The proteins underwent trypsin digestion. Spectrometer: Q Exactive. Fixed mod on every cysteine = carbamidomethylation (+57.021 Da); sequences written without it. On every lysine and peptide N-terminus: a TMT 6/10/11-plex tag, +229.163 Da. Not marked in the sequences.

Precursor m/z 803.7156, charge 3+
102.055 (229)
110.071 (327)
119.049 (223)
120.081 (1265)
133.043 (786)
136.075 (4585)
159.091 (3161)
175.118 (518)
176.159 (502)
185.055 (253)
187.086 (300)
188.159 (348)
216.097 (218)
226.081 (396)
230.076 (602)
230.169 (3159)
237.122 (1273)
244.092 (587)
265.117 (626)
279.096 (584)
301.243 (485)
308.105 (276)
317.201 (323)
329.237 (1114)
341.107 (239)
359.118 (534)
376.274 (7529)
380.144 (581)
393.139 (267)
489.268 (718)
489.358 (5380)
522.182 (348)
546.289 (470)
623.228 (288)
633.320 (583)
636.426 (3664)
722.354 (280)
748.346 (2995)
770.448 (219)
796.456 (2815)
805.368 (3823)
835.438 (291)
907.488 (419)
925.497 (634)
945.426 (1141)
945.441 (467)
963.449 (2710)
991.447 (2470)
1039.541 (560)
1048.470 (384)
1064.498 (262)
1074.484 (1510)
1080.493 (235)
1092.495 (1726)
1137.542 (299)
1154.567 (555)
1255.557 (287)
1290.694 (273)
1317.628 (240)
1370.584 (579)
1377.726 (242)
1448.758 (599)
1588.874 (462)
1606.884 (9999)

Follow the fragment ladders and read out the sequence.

The precursor appears at m/z 803.7156 with charge 3+; its neutral mass is 2408.125 Da.

y ladder from the C-terminus, baseline water + proton = 19.018:
y1 376.274: +357.256 = K(+229.16)
y2 489.358: +113.084 = L/I
y3 636.426: +147.068 = F
y4 796.456: +160.030 = C(+57.02)
y5 925.497: +129.041 = E
y6 1039.541: +114.044 = N
y7 1154.567: +115.026 = D
y8 1317.628: +163.061 = Y
From the final y ion to the full peptide (MH+): 1091.50 = residues not identified by this step

b ladder as read from the N-terminus, with a proton (1.007) as the base:
b1 329.237: +328.230 = V with the terminal +229.16
b2 489.268: +160.031 = C(+57.02)
b3 546.289: +57.021 = G
b4 633.320: +87.031 = S
b5 748.346: +115.026 = D
b6 805.368: +57.022 = G
b7 991.447: +186.079 = W
b8 1092.495: +101.048 = T
b9 1255.557: +163.062 = Y
b10 1370.584: +115.027 = D

Spectrum assigned to VCGSDGWTYDNECFLK (calc. 2408.118 Da). The steps do not tell L from I, so the letters chosen there are not shown by the ladders.

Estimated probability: 0.99
Fragment assignments: 102.055 imm. E; 120.081 imm. F; 133.043 imm. C(cam); 136.075 imm. Y; 159.091 imm. W; 216.097 int NE-CO; 226.081 int NE-H2O; 230.076 int DN; 230.169 intact tag; 237.122 int TY-CO; 244.092 int NE; 265.117 int TY; 279.096 int YD; 301.243 a(1); 308.105 int CF; 329.237 b(1); 341.107 int DNE-H2O; 359.118 int DNE; 376.274 y(1); 380.144 int TYD; 393.139 int YDN; 489.268 b(2); 489.358 y(2); 522.182 int YDNE; 546.289 b(3); 633.320 b(4); 636.426 y(3); 748.346 b(5); 796.456 y(4); 805.368 b(6); 907.488 y(5)-H2O; 925.497 y(5); 963.449 a(7); 991.447 b(7); 1039.541 y(6); 1064.498 a(8); 1074.484 b(8)-H2O; 1092.495 b(8); 1137.542 y(7)-NH3; 1154.567 y(7); 1255.557 b(9); 1317.628 y(8); 1370.584 b(10)